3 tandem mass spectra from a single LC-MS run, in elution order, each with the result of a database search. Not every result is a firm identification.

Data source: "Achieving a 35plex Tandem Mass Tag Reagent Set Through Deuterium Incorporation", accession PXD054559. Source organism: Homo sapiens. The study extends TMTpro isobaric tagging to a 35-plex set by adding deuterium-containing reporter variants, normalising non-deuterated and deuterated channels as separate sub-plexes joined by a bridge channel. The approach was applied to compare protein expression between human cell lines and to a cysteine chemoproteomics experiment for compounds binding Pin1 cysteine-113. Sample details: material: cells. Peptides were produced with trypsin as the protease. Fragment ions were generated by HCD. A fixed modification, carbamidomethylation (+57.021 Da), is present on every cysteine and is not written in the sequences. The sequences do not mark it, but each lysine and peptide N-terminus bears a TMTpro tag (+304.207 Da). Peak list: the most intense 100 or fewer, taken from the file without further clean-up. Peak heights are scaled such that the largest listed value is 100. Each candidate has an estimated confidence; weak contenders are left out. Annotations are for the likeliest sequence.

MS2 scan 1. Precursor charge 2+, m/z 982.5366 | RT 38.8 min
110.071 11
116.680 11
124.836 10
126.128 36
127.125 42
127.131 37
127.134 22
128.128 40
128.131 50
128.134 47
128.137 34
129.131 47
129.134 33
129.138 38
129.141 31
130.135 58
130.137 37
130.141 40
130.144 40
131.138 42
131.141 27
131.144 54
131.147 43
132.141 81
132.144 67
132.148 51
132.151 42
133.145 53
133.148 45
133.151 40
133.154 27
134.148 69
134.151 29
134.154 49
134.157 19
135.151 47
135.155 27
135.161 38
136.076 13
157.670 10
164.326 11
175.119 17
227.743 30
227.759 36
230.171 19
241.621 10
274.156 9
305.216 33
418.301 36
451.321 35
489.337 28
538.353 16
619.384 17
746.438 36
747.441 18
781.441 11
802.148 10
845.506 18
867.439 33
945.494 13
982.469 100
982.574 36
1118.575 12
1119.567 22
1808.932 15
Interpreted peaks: 126.128 [reporter ion], 127.125 [reporter ion], 127.131 [reporter ion], 127.134 [reporter ion], 128.128 [reporter ion], 128.131 [reporter ion], 128.134 [reporter ion], 128.137 [reporter ion], 129.131 [reporter ion], 129.134 [reporter ion], 129.138 [reporter ion], 129.141 [reporter ion], 130.135 [reporter ion], 130.137 [reporter ion], 130.141 [reporter ion], 130.144 [reporter ion], 131.138 [reporter ion], 131.141 [reporter ion], 131.144 [reporter ion], 131.147 [reporter ion], 132.141 [reporter ion], 132.144 [reporter ion], 132.148 [reporter ion], 132.151 [reporter ion], 133.145 [reporter ion], 133.148 [reporter ion], 133.151 [reporter ion], 133.154 [reporter ion], 134.148 [reporter ion], 134.151 [reporter ion], 134.154 [reporter ion], 134.157 [reporter ion], 135.151 [reporter ion], 135.155 [reporter ion], 135.161 [reporter ion], 136.076 [immonium Y], 305.216 [intact tag], 418.301 [b(1)], 451.321 [y(1)], 489.337 [b(2)], 538.353 [y(2)], 746.438 [b(4)], 747.441 [b(4) 13C], 781.441 [y(4)], 845.506 [b(5)], 1118.575 [y(7)]
Candidate sequences:
* LAEQVSSYNESK selected as M+1, 99%

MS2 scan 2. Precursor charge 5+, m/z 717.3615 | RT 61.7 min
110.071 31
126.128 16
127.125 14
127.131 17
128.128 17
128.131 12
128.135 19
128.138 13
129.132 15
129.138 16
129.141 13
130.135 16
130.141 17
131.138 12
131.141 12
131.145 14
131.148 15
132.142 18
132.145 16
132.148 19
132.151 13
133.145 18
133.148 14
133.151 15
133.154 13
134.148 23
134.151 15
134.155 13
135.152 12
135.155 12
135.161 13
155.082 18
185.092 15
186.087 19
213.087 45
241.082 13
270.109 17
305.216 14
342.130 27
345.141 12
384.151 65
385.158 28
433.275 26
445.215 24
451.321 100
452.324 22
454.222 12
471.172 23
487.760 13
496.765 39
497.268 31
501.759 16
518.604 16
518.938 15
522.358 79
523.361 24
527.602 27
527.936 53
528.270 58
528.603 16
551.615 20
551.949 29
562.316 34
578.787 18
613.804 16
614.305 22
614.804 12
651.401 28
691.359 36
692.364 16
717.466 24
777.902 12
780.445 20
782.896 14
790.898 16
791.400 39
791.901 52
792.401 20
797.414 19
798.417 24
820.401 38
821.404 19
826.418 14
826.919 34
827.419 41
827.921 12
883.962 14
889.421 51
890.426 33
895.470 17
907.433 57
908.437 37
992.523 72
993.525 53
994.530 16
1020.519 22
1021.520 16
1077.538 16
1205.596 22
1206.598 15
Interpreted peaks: 126.128 [reporter ion], 127.125 [reporter ion], 127.131 [reporter ion], 128.128 [reporter ion], 128.131 [reporter ion], 128.135 [reporter ion], 128.138 [reporter ion], 129.132 [reporter ion], 129.138 [reporter ion], 129.141 [reporter ion], 130.135 [reporter ion], 130.141 [reporter ion], 131.138 [reporter ion], 131.141 [reporter ion], 131.145 [reporter ion], 131.148 [reporter ion], 132.142 [reporter ion], 132.145 [reporter ion], 132.148 [reporter ion], 132.151 [reporter ion], 133.145 [reporter ion], 133.148 [reporter ion], 133.151 [reporter ion], 133.154 [reporter ion], 134.148 [reporter ion], 134.151 [reporter ion], 134.155 [reporter ion], 135.152 [reporter ion], 135.155 [reporter ion], 135.161 [reporter ion], 305.216 [intact tag], 342.130 [internal PDE], 345.141 [internal TDQ], 433.275 [b(1)], 451.321 [y(1)], 452.324 [y(1) 13C], 471.172 [internal PDEE], 487.760 [y(6)-18^2], 496.765 [y(6)^2], 497.268 [y(6)^2 13C], 522.358 [y(2)], 523.361 [y(2) 13C], 562.316 [b(2)], 651.401 [y(3)], 691.359 [b(3)], 692.364 [b(3) 13C], 780.445 [y(4)], 792.401 [a(4)], 820.401 [b(4)], 821.404 [b(4) 13C], 889.421 [b(5)-18], 890.426 [b(5)-18 13C], 895.470 [y(5)], 907.433 [b(5)], 908.437 [b(5) 13C], 992.523 [y(6)], 993.525 [y(6) 13C], 994.530 [y(6) 13C2], 1020.519 [b(6)], 1021.520 [b(6) 13C], 1077.538 [b(7)], 1205.596 [b(8)], 1206.598 [b(8) 13C]
Candidate sequences:
* QEEESLGQVTDQVEVNAQNSVPDEEAK selected as M+2, 60%
* QEEESLGQVTDQVEVN(deam)AQNSVPDEEAK selected as M+1, 15%
* QEEESLGQVTDQVEVNAQN(deam)SVPDEEAK selected as M+1, 15%

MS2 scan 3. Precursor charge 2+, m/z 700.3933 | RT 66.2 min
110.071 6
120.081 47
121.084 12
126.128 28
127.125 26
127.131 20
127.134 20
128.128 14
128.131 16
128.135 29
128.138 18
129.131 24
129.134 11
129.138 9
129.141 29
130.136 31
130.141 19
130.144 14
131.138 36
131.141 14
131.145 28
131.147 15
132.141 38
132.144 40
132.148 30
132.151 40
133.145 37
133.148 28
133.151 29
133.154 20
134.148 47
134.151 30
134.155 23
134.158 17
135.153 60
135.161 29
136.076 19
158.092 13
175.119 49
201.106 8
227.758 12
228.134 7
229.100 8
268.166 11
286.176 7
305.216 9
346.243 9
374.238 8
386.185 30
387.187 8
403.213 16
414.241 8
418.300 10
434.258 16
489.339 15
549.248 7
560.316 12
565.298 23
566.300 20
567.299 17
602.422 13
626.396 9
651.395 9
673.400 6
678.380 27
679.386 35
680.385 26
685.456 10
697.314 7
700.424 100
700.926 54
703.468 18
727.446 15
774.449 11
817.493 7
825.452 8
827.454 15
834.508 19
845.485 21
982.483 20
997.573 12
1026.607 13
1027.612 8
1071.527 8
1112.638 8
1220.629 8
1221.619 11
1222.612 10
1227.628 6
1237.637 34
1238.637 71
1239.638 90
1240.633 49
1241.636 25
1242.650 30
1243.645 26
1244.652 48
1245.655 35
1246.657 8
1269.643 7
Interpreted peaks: 126.128 [reporter ion], 127.125 [reporter ion], 127.131 [reporter ion], 127.134 [reporter ion], 128.128 [reporter ion], 128.131 [reporter ion], 128.135 [reporter ion], 128.138 [reporter ion], 129.131 [reporter ion], 129.134 [reporter ion], 129.138 [reporter ion], 129.141 [reporter ion], 130.136 [reporter ion], 130.141 [reporter ion], 130.144 [reporter ion], 131.138 [reporter ion], 131.141 [reporter ion], 131.145 [reporter ion], 131.147 [reporter ion], 132.141 [reporter ion], 132.144 [reporter ion], 132.148 [reporter ion], 132.151 [reporter ion], 133.145 [reporter ion], 133.148 [reporter ion], 133.151 [reporter ion], 133.154 [reporter ion], 134.148 [reporter ion], 134.151 [reporter ion], 134.155 [reporter ion], 134.158 [reporter ion], 135.153 [reporter ion], 135.161 [reporter ion], 136.076 [immonium Y], 158.092 [y(1)-17], 175.119 [y(1)], 268.166 [internal ALT-18], 286.176 [internal ALT], 305.216 [intact tag], 386.185 [y(3)-17], 387.187 [y(3)-17 13C], 403.213 [y(3)], 418.300 [b(1)], 489.339 [b(2)], 549.248 [y(4)-17], 602.422 [b(3)], 685.456 [b(4)-18], 697.314 [y(5)], 703.468 [b(4)], 834.508 [b(5)], 982.483 [y(8)], 997.573 [b(6)]
Candidate sequences:
* IALTMYPMR, 99%